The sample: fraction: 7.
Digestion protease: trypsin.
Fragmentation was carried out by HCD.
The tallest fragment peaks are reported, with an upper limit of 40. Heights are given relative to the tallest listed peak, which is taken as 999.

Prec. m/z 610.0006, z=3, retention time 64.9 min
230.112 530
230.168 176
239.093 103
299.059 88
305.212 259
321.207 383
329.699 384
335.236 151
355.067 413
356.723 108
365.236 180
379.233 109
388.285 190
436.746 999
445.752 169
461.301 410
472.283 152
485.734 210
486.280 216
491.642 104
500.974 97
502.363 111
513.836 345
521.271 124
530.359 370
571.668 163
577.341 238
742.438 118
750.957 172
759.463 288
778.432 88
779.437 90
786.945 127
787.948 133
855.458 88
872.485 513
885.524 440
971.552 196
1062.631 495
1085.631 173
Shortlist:
1) [TMTpro]-RAGS[Phospho]VDVPK[TMTpro]PN (0.99)
Modified residues: a TMTpro tag on the N-terminus, phosphorylation on S4 and a TMTpro tag on K9
Cleavage: one end was not made by the enzyme
Order not fixed by the main ion series: R1-V5, P8-K9, P10-N11
Ions assigned: y2 at 230.112; intact tag at 305.212; b4-H3PO4²⁺ at 329.699; b5-H3PO4²⁺ at 379.233; b6-H3PO4²⁺ at 436.746; b6²⁺ at 485.734; b7-H3PO4²⁺ at 486.280; internal PK[TMTpro] at 530.359; precursor-H3PO4³⁺ at 577.341; y4-NH3 at 742.438; b9-H3PO4²⁺ at 750.957; y4 at 759.463; b5 at 855.458; b6-H3PO4 at 872.485; b7-H3PO4 at 971.552